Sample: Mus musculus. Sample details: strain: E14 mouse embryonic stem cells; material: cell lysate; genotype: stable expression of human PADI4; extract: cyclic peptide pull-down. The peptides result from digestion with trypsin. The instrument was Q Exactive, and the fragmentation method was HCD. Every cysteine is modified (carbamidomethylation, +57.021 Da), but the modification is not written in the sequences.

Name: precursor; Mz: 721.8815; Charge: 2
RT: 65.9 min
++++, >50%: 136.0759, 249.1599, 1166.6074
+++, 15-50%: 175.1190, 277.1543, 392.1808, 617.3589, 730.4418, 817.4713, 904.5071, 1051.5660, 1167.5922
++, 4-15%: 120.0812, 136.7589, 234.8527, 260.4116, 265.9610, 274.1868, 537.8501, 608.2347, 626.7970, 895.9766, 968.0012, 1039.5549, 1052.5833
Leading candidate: YLDFSSIITEVR
How sure: secure, 99%
Theoretical neutral mass: 1441.7453 Da
Backbone bonds with an ion: 8 of 11
What each peak is: imm F at 120.0812, imm Y at 136.0759, y1+ at 175.1190, a2+ at 249.1599, y2+ at 274.1868, b2+ at 277.1543, b3+ at 392.1808, y5+ at 617.3589, y6+ at 730.4418, y7+ at 817.4713, y8+ at 904.5071, y9+ at 1051.5660, y10+ at 1166.6074